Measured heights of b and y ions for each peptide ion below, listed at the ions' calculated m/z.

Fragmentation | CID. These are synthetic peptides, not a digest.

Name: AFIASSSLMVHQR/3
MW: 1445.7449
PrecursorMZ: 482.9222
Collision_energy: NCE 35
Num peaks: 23
152.09 1 y(2)++
175.12 1 y(1)
219.11 114 b(2)
270.16 4 y(4)++
303.18 4 y(2)
332.20 68 b(3)
335.68 4 y(5)++
392.22 8 y(6)++
403.23 49 b(4)
435.73 14 y(7)++
440.24 29 y(3)
490.27 3 b(5)
522.77 217 y(9)++
539.30 7 y(4)
558.28 480 y(10)++
614.83 999 y(11)++
664.33 1 b(7)
670.35 8 y(5)
688.36 15 y(12)++
777.41 2 b(8)
783.43 2 y(6)
870.46 1 y(7)
908.45 1 b(9)

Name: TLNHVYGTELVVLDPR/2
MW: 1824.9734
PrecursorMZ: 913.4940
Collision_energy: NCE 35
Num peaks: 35
272.17 435 y(2)
329.18 2 b(3)
387.20 29 y(3)
466.24 74 b(4)
500.28 50 y(4)
508.25 9 b(9)++
521.30 9 y(9)++
565.31 255 b(5)
599.35 125 y(5)
614.32 7 b(11)++
680.88 4 y(12)++
698.42 65 y(6)
728.37 115 b(6)
749.41 62 y(13)++
777.91 8 b(14)++
785.39 69 b(7)
806.43 193 y(14)++
811.50 88 y(7)
826.44 18 b(15)++
862.97 23 y(15)++
886.44 83 b(8)
940.55 64 y(8)
1015.48 59 b(9)
1041.59 27 y(9)
1098.62 217 y(10)
1128.57 84 b(10)
1227.64 225 b(11)
1261.68 643 y(11)
1326.71 124 b(12)
1360.75 117 y(12)
1439.79 107 b(13)
1497.81 14 y(13)
1554.82 999 b(14)
1611.85 2 y(14)
1651.87 3 b(15)

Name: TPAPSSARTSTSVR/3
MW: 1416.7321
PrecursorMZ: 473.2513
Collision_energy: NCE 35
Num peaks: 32
175.12 20 y(1)
181.11 19 y(3)++
199.11 115 b(2)
231.64 5 y(4)++
270.14 160 b(3)
274.19 5 y(2)
275.15 9 y(5)++
361.22 5 y(3)
367.20 13 b(4)
384.70 26 b(8)++
435.23 104 b(9)++
439.25 19 y(8)++
462.27 113 y(4)
478.74 5 b(10)++
482.76 28 y(9)++
526.28 152 y(10)++
529.27 18 b(11)++
541.26 13 b(6)
549.30 8 y(5)
572.78 31 b(12)++
574.80 999 y(11)++
610.32 859 y(12)++
612.30 10 b(7)
622.32 24 b(13)++
650.35 9 y(6)
658.85 149 y(13)++
768.40 1 b(8)
806.45 2 y(7)
869.45 1 b(9)
877.48 1 y(8)
956.48 1 b(10)
1144.56 1 b(12)

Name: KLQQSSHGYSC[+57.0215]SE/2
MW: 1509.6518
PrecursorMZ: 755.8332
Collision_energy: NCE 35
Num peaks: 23
235.09 1 y(2)
242.19 8 b(2)
370.24 12 b(3)
395.12 1 y(3)
405.22 2 b(7)++
420.15 1 y(7)++
482.16 4 y(4)
498.30 10 b(4)
507.19 66 y(9)++
515.26 3 b(9)++
571.21 2 y(10)++
585.34 1 b(5)
635.24 3 y(11)++
638.79 3 b(11)++
645.22 4 y(5)
682.31 999 b(12)++
702.24 4 y(6)
809.43 1 b(7)
839.30 3 y(7)
1116.54 12 b(10)
1269.48 25 y(11)
1363.61 38 b(12)
1382.56 2 y(12)

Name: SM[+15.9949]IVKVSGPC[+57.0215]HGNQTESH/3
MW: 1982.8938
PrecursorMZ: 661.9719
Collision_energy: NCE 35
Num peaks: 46
235.07 307 b(2)
237.10 20 y(4)++
243.11 319 y(2)
288.16 60 b(5)++
301.13 30 y(5)++
348.16 358 b(3)
358.15 21 y(6)++
372.15 45 y(3)
381.21 33 b(7)++
386.66 32 y(7)++
447.23 267 b(4)
455.19 345 y(8)++
458.25 27 b(9)++
473.20 124 y(4)
535.21 39 y(9)++
575.32 512 b(5)
583.74 395 y(10)++
601.26 140 y(5)
606.80 140 b(11)++
612.25 470 y(11)++
635.31 690 b(12)++
655.76 340 y(12)++
674.39 134 b(6)
692.33 104 b(13)++
705.30 552 y(13)++
715.30 125 y(6)
756.36 156 b(14)++
761.42 178 b(7)
769.34 914 y(14)++
772.32 584 y(7)
806.88 130 b(15)++
818.88 547 y(15)++
871.40 862 b(16)++
875.42 999 y(16)++
909.38 230 y(8)
914.92 649 b(17)++
915.50 649 b(9)
1069.41 79 y(9)
1075.53 134 b(10)
1212.59 14 b(11)
1223.49 18 y(11)
1269.61 3 b(12)
1310.52 20 y(12)
1383.65 40 b(13)
1409.59 2 y(13)
1511.71 3 b(14)

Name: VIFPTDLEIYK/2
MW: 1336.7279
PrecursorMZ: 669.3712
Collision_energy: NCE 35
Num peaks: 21
213.16 66 b(2)
310.18 9 y(2)
360.23 81 b(3)
423.26 8 y(3)
441.23 4 y(7)++
457.28 3 b(4)
489.76 86 y(8)++
552.30 7 y(4)
558.33 2 b(5)
563.29 999 y(9)++
619.84 7 y(10)++
673.36 1 b(6)
780.41 7 y(6)
786.44 4 b(7)
881.46 24 y(7)
915.48 4 b(8)
978.51 418 y(8)
1028.57 10 b(9)
1125.58 267 y(9)
1191.63 5 b(10)
1238.67 2 y(10)

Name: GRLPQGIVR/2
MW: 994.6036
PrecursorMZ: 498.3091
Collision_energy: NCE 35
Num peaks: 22
175.12 325 y(1)
214.13 270 b(2)
274.19 48 y(2)
276.67 7 b(5)++
286.68 4 y(5)++
305.18 14 b(6)++
327.21 119 b(3)
335.21 300 y(6)++
361.72 66 b(7)++
387.27 32 y(3)
391.75 99 y(7)++
411.25 61 b(8)++
424.27 25 b(4)
444.29 184 y(4)
469.80 62 y(8)++
552.33 93 b(5)
572.35 109 y(5)
609.35 125 b(6)
669.40 999 y(6)
722.43 360 b(7)
782.49 531 y(7)
821.50 503 b(8)